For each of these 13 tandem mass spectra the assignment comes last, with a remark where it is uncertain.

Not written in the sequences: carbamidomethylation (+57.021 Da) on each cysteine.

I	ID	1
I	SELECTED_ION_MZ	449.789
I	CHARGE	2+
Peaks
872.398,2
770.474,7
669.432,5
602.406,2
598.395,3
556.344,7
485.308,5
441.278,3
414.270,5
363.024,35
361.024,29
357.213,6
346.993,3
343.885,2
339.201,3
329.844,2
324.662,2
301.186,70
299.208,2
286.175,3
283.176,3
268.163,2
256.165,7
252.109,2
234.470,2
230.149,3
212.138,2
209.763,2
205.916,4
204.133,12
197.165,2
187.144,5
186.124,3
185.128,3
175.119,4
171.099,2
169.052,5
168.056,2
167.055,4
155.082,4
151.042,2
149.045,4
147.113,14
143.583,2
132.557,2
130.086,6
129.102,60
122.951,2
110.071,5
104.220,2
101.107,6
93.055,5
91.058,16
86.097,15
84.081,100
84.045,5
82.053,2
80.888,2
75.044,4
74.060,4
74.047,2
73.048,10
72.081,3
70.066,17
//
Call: KTIAALPGK
Probability correct: 0.99
Mods: none
Elemental formula: C41H75N11O11
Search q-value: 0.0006
Residues whose order the peaks leave open: none
Assigned peaks: [(84.081, "imm(K-NH3)"), (301.186, "y3"), (129.102, "y1-H2O"), (70.066, "imm(P)"), (86.097, "imm(L/I)"), (147.113, "y1"), (204.133, "y2"), (770.474, "y8"), (256.165, "int. IAA"), (556.344, "y6"), (101.107, "a1"), (357.213, "int. TIAA"), (130.086, "y1-NH3"), (414.270, "b4"), (669.432, "y7"), (485.308, "b5"), (74.060, "imm(T)"), (230.149, "b2"), (339.201, "int. ALPG"), (286.175, "int. TIA"), (598.395, "b6"), (186.124, "y2-H2O"), (441.278, "precursor-NH3²⁺"), (283.176, "y3-H2O"), (268.163, "int. LPG"), (212.138, "b2-H2O")]

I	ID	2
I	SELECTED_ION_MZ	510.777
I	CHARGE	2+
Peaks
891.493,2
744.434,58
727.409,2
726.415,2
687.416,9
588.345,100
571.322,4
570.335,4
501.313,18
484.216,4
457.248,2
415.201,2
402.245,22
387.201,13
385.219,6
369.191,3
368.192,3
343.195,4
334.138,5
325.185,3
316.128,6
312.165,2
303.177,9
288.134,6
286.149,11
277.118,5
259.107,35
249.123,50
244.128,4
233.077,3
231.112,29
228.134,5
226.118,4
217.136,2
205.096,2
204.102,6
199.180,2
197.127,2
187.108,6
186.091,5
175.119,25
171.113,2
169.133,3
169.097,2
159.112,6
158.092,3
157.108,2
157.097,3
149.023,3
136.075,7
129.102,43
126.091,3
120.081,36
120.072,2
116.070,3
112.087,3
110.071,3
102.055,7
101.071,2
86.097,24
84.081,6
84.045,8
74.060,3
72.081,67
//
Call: EFGVSVVQR
Probability correct: 0.99
Mods: none
Elemental formula: C45H73N13O14
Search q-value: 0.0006
Residues whose order the peaks leave open: E1-F2
Assigned peaks: [(588.345, "y5"), (72.081, "imm(V)"), (744.434, "y7"), (249.123, "a2"), (129.102, "int. GV-CO"), (120.081, "imm(F)"), (259.107, "b2-H2O"), (175.119, "y1"), (402.245, "y3"), (501.313, "y4"), (286.149, "y2-NH3"), (303.177, "y2"), (687.416, "y6"), (84.045, "imm(E-H2O)"), (102.055, "a1"), (187.108, "int. VS"), (316.128, "b3-H2O"), (159.112, "int. VS-CO"), (385.219, "y3-NH3"), (277.118, "b2"), (334.138, "b3"), (228.134, "int. VQ"), (226.118, "int. GVS-H2O"), (570.335, "y5-H2O"), (343.195, "int. GVSV"), (571.322, "y5-NH3"), (244.128, "int. GVS"), (158.092, "y1-NH3"), (157.097, "int. GV"), (112.087, "imm(R-NH3)"), (205.096, "int. FG"), (169.097, "int. VS-H2O"), (101.071, "imm(Q)"), (415.201, "b4-H2O"), (727.409, "y7-NH3"), (157.108, "y1-H2O")]

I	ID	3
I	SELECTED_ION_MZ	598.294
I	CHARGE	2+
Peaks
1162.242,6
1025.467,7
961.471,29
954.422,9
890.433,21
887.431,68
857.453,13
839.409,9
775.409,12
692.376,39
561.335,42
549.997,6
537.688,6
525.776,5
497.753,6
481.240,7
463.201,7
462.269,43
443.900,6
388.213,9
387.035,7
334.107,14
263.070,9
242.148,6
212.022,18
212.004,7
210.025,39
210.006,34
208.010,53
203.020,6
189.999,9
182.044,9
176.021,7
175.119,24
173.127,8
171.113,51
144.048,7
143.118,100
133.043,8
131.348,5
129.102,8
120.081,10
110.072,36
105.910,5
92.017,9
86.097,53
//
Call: GIADM(ox)MVSSIR
Probability correct: 0.99
Mods: oxidation on M5
Elemental formula: C48H86N14O17S2
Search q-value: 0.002
Residues whose order the peaks leave open: G1-I2, S8-I10
Assigned peaks: [(143.118, "a2"), (86.097, "imm(L/I)"), (171.113, "b2"), (462.269, "y4"), (561.335, "y5"), (692.376, "y6"), (961.471, "y9-CH4SO"), (175.119, "y1"), (890.433, "y8-CH4SO"), (334.107, "int. ADM(ox)"), (775.409, "y7-CH4SO"), (263.070, "int. DM(ox)"), (839.409, "y7"), (1025.467, "y9"), (242.148, "b3")]

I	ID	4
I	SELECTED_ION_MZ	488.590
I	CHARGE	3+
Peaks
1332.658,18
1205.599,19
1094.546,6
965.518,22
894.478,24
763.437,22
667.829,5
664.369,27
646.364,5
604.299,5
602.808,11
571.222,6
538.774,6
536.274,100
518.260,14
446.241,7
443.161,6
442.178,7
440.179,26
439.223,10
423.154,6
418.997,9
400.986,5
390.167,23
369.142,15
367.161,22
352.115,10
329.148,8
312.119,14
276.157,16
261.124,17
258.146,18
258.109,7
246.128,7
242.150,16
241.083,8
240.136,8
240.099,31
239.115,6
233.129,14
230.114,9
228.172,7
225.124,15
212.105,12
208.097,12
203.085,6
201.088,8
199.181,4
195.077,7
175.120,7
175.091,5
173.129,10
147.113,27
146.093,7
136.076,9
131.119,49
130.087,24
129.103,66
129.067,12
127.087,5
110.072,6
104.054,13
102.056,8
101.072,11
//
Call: LQQEAMVKPYEK
Probability correct: 0.99
Mods: none
Elemental formula: C65H106N16O20S
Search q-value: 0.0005
Residues whose order the peaks leave open: L1-Q2, Q3-E4
Assigned peaks: [(536.274, "y4"), (129.103, "y1-H2O"), (240.099, "int. QE-H2O"), (664.369, "y5"), (147.113, "y1"), (130.087, "y1-NH3"), (894.478, "y7"), (390.167, "int. PYE"), (965.518, "y8"), (763.437, "y6"), (1205.599, "y10-NH3"), (258.146, "y2-H2O"), (1332.658, "y11-H2O"), (261.124, "int. PY"), (242.150, "b2"), (276.157, "y2"), (225.124, "b2-NH3"), (518.260, "y4-H2O"), (233.129, "int. PY-CO"), (104.054, "imm(M)"), (101.072, "imm(Q)"), (602.808, "y10-H2O²⁺"), (439.223, "y3"), (136.076, "imm(Y)"), (230.114, "int. QE-CO"), (329.148, "int. QEA"), (102.056, "imm(E)"), (201.088, "int. EA"), (258.109, "int. QE"), (228.172, "int. VK"), (538.774, "y9-H2O²⁺"), (203.085, "int. AM"), (175.091, "int. AM-CO"), (646.364, "y5-H2O")]

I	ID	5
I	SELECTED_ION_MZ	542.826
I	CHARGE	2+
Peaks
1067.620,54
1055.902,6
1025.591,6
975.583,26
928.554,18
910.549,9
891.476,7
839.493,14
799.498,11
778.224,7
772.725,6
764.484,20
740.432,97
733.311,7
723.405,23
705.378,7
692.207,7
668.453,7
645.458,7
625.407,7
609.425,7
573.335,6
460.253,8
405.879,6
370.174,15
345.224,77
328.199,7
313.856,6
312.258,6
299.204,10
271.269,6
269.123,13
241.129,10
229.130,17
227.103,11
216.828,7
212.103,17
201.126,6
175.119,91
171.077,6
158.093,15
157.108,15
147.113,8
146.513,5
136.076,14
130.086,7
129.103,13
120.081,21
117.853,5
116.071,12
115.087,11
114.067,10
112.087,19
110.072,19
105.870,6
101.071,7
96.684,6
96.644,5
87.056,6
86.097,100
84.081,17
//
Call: REILLDVAR
Probability correct: 0.99
Mods: none
Elemental formula: C47H85N15O14
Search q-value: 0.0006
Residues whose order the peaks leave open: none
Assigned peaks: [(86.097, "imm(L/I)"), (740.432, "b6"), (175.119, "y1"), (345.224, "y3"), (723.405, "b6-NH3"), (112.087, "imm(R-NH3)"), (928.554, "y8"), (229.130, "y2-NH3"), (158.093, "y1-NH3"), (157.108, "y1-H2O"), (839.493, "b7"), (269.123, "b2-NH3"), (799.498, "y7"), (910.549, "b8"), (460.253, "y4"), (625.407, "b5"), (328.199, "y3-NH3"), (573.335, "y5")]

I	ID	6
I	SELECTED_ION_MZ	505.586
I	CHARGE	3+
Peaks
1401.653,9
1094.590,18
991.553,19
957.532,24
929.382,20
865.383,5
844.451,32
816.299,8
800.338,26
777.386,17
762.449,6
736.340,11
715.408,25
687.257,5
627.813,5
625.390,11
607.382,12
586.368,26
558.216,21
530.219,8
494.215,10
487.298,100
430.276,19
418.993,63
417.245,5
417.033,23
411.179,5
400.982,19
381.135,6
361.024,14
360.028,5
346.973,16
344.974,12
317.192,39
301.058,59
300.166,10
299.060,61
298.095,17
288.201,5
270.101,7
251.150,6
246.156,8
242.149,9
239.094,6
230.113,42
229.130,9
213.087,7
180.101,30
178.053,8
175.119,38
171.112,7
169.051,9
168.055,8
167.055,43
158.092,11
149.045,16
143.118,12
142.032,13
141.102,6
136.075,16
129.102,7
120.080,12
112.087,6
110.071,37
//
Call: IM(ox)CHLEEVGLAAR
Probability correct: 0.99
Mods: oxidation on M2
Elemental formula: C63H107N19O20S2
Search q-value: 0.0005
Residues whose order the peaks leave open: none
Assigned peaks: [(487.298, "y5"), (317.192, "y3"), (175.119, "y1"), (110.071, "imm(H)"), (844.451, "y8"), (800.338, "b6"), (586.368, "y6"), (715.408, "y7"), (957.532, "y9"), (558.216, "b4"), (929.382, "b7"), (430.276, "y4"), (1094.590, "y10"), (298.095, "int. CH"), (143.118, "int. GL-CO"), (736.340, "b6-CH4SO"), (158.092, "y1-NH3"), (300.166, "y3-NH3"), (494.215, "b4-CH4SO"), (229.130, "y2-NH3"), (1401.653, "y12"), (242.149, "int. GLA"), (246.156, "y2"), (530.219, "a4"), (270.101, "int. CH-CO"), (171.112, "int. GL"), (251.150, "int. HL"), (112.087, "imm(R-NH3)"), (865.383, "b7-CH4SO"), (411.179, "int. CHL"), (627.813, "y11²⁺")]

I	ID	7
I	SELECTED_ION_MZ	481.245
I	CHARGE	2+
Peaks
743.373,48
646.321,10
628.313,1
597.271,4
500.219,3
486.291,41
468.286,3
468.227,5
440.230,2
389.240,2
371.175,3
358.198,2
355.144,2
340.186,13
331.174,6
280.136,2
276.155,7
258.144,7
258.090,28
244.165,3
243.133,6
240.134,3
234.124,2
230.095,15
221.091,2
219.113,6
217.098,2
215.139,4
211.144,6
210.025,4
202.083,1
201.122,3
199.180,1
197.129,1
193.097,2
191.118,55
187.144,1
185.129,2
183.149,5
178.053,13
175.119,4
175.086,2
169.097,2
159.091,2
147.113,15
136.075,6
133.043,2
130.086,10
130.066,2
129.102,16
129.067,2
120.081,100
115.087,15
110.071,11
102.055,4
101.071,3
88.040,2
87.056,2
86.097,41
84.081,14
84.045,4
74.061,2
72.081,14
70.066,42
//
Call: AFPCPLEK
Probability correct: 0.99
Mods: only the fixed ones
Elemental formula: C44H68N10O12S
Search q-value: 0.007
Residues whose order the peaks leave open: A1-F2
Assigned peaks: [(120.081, "imm(F)"), (191.118, "a2"), (743.373, "y6"), (70.066, "imm(P)"), (486.291, "y4"), (86.097, "imm(L/I)"), (258.090, "int. PC"), (129.102, "y1-H2O"), (230.095, "int. PC-CO"), (147.113, "y1"), (84.081, "imm(K-NH3)"), (340.186, "int. PLE"), (646.321, "y5"), (130.086, "y1-NH3"), (258.144, "y2-H2O"), (276.155, "y2"), (211.144, "int. PL"), (219.113, "b2"), (243.133, "int. LE"), (183.149, "int. PL-CO"), (468.227, "int. PCPL"), (102.055, "imm(E)"), (215.139, "int. LE-CO"), (597.271, "int. PCPLE"), (84.045, "imm(E-H2O)"), (371.175, "int. CPL"), (500.219, "int. CPLE"), (468.286, "y4-H2O"), (389.240, "y3"), (355.144, "int. PCP"), (133.043, "imm(C(cam))"), (628.313, "y5-H2O")]

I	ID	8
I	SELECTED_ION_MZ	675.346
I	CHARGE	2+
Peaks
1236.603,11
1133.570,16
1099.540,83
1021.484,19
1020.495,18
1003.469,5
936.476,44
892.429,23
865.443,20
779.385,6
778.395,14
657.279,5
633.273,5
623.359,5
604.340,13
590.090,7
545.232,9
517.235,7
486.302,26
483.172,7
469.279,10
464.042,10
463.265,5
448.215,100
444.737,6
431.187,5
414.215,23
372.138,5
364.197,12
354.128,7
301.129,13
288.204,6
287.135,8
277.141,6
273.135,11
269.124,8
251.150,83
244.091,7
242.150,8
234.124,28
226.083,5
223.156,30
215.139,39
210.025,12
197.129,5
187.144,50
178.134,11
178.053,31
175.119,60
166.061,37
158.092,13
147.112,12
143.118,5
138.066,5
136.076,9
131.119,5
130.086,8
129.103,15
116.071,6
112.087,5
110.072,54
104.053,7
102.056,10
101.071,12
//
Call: LHYASYEPTIR
Probability correct: 0.99
Mods: none
Elemental formula: C62H92N16O18
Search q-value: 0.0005
Residues whose order the peaks leave open: S5-E7, P8-T9
Assigned peaks: [(1099.540, "y9"), (251.150, "b2"), (175.119, "y1"), (110.072, "imm(H)"), (187.144, "int. TI-CO"), (936.476, "y8"), (215.139, "int. TI"), (223.156, "a2"), (486.302, "y4"), (414.215, "b3"), (865.443, "y7"), (301.129, "int. HY"), (158.092, "y1-NH3"), (1236.603, "y10"), (273.135, "int. HY-CO"), (469.279, "y4-NH3"), (102.056, "imm(E)"), (136.076, "imm(Y)"), (288.204, "y2"), (112.087, "imm(R-NH3)"), (197.129, "int. TI-H2O")]

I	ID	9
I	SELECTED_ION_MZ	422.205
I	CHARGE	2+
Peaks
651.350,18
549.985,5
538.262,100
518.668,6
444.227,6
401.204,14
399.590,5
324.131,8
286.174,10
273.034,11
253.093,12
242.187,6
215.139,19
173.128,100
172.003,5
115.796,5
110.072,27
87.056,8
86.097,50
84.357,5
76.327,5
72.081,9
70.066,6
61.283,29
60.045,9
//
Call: no peptide assigned

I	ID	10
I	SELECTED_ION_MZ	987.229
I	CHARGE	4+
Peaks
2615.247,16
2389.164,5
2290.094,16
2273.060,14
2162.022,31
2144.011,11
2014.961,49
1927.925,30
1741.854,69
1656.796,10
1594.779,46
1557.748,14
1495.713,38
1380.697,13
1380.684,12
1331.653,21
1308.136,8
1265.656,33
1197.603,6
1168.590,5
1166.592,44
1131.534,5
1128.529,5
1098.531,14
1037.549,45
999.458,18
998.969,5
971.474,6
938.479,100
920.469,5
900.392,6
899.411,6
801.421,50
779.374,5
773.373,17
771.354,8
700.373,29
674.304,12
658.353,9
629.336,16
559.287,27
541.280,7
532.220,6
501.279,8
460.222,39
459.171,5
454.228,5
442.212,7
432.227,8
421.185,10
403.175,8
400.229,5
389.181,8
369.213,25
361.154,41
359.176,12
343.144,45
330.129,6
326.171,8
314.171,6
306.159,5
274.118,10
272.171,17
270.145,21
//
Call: VTCVVVDISKDDPEVQFSWFVDDVEVHTAQTQPR
Probability correct: 0.99
Mods: only the fixed ones
Elemental formula: C174H265N45O58S
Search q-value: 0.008
Residues whose order the peaks leave open: V1-C3, D7-D12, P13-E14, P33-R34
Assigned peaks: [(938.479, "y8"), (1741.854, "y15"), (801.421, "y7"), (2014.961, "y17"), (1594.779, "y14"), (343.144, "b3-H2O"), (1037.549, "y9"), (1166.592, "y10"), (361.154, "b3"), (460.222, "b4"), (1495.713, "y13"), (1265.656, "y11"), (2162.022, "y18"), (1927.925, "y16"), (700.373, "y6"), (559.287, "b5"), (1331.653, "b12"), (272.171, "y2"), (629.336, "y5"), (2615.247, "y22"), (2290.094, "y19"), (1557.748, "b14"), (2273.060, "y19-NH3"), (359.176, "int. CVV"), (1380.684, "y12"), (2144.011, "y18-H2O"), (274.118, "int. SW"), (421.185, "int. FSW"), (1656.796, "b15"), (658.353, "b6"), (501.279, "y4"), (326.171, "int. PEV"), (1308.136, "y22²⁺"), (432.227, "a4"), (403.175, "int. FSW-H2O"), (541.280, "b5-H2O"), (442.212, "b4-H2O"), (314.171, "int. VVD"), (330.129, "int. VDD"), (2389.164, "y20"), (454.228, "int. PEVQ"), (920.469, "y8-H2O"), (459.171, "int. DDVE"), (998.969, "y17-H2O²⁺"), (400.229, "y3"), (779.374, "b14²⁺")]

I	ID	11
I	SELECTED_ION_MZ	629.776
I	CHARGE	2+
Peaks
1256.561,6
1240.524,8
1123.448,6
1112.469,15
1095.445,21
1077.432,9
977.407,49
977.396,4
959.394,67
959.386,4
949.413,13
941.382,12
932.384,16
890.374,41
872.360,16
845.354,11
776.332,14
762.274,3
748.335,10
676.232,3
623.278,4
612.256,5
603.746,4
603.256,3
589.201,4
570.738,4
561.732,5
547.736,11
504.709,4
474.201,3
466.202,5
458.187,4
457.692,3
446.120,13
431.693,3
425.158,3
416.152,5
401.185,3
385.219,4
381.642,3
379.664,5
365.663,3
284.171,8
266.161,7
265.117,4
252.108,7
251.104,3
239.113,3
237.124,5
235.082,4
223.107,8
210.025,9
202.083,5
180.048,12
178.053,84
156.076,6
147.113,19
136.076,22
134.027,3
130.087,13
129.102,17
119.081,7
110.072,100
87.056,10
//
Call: no reliable match

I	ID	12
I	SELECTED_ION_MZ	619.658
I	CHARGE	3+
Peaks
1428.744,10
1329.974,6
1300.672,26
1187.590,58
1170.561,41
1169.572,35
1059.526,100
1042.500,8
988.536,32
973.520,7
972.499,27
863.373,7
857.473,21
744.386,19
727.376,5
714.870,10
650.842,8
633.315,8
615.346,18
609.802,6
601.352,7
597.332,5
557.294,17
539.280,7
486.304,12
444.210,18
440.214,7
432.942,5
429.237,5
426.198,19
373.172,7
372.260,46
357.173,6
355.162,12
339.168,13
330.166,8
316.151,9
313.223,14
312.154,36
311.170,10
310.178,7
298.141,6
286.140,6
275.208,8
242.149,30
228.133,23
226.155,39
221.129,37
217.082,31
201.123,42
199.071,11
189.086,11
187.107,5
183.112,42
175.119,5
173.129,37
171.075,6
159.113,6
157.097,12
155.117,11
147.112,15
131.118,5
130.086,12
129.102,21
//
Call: LSEVGAIQSDLEENPKK
Probability correct: 0.99
Mods: none
Elemental formula: C79H133N21O30
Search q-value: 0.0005
Residues whose order the peaks leave open: L1-S2, G5-A6
Assigned peaks: [(1059.526, "y9"), (1187.590, "y10"), (372.260, "y3"), (201.123, "b2"), (183.112, "b2-H2O"), (1170.561, "y10-NH3"), (226.155, "int. PK"), (173.129, "a2"), (312.154, "b3-H2O"), (1169.572, "y10-H2O"), (217.082, "int. SE"), (242.149, "int. IQ"), (972.499, "y8"), (1300.672, "y11"), (228.133, "int. VGA"), (857.473, "y7"), (129.102, "y1-H2O"), (744.386, "y6"), (615.346, "y5"), (444.210, "int. IQSD"), (557.294, "b6"), (147.112, "y1"), (157.097, "int. VG"), (130.086, "y1-NH3"), (486.304, "y4"), (199.071, "int. SE-H2O"), (189.086, "int. SE-CO"), (714.870, "y13²⁺"), (1428.744, "y13"), (316.151, "int. SEV"), (650.842, "y11²⁺"), (330.166, "b3"), (275.208, "y2"), (1042.500, "y9-NH3"), (539.280, "b6-H2O"), (373.172, "int. SEVG"), (298.141, "int. SEV-H2O"), (286.140, "int. EVG"), (429.237, "b4"), (597.332, "y5-H2O")]

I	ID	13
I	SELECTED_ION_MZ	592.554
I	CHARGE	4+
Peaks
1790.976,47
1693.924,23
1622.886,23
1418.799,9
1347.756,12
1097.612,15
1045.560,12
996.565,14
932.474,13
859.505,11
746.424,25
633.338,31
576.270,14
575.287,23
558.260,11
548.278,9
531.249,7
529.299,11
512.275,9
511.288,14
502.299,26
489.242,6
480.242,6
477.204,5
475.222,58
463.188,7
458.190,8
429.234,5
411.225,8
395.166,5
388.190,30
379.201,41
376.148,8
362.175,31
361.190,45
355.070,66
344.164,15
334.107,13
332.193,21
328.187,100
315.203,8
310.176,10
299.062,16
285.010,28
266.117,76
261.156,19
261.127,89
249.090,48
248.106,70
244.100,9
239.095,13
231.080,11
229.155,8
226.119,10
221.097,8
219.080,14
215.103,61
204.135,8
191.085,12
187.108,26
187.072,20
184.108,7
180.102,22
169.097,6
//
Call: GEM(ox)AATPAGFAHLTHLLMGLAGGK
Probability correct: 0.99
Mods: oxidation on M3
Elemental formula: C104H167N29O30S2
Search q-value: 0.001
Residues whose order the peaks leave open: G1-E2, A4-T6, G9-F10, H12-L13, G19-L20, G23-K24
Assigned peaks: [(1790.976, "y18"), (633.338, "y7"), (502.299, "y6"), (187.108, "y2-NH3"), (746.424, "y8"), (1693.924, "y17"), (1622.886, "y16"), (332.193, "y4"), (187.072, "b2"), (261.156, "y3"), (1097.612, "y11"), (996.565, "y10"), (334.107, "b3"), (1347.756, "y13"), (859.505, "y9"), (226.119, "int. PAG"), (1418.799, "y14"), (204.135, "y2")]

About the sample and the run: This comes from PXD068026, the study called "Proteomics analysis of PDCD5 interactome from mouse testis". The sample was prepared from Mus musculus. Digestion was done with trypsin. Measurements were performed with Q Exactive Plus as the instrument. Note that fragments of known charge are reported as if singly charged.